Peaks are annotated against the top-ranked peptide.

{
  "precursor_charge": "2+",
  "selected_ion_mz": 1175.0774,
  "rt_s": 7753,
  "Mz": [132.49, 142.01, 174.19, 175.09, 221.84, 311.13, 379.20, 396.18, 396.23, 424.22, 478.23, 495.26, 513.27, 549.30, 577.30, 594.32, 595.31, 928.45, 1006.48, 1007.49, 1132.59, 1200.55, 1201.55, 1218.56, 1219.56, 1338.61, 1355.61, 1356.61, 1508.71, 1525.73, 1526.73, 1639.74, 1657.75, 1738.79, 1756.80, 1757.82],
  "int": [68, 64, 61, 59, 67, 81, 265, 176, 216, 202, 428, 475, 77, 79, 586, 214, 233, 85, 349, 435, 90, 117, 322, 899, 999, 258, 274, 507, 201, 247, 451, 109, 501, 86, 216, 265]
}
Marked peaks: 1006.48 is y7; 1218.56 is y9; 1355.61 is y10; 1525.73 is y12; 311.13 is b3; 424.22 is b4; 495.26 is b5; 594.32 is b6; 1200.55 is y9-18; 1201.55 is y9-17; 1338.61 is y10-17; 1508.71 is y12-17; 1639.74 is y13-17; 1738.79 is y14-17; 478.23 is b5-17; 577.30 is b6-17; 1007.49 is y7 M+1; 1219.56 is y9 M+1; 1526.73 is y12 M+1
Candidate sequences:
  VD(-18.01)NLAVVMGLHPDYFTSFWR: possible

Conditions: The analysed material came from Homo sapiens. The enzyme used for digestion was trypsin. Instrument used: Orbitrap Fusion. Fragmentation used: HCD.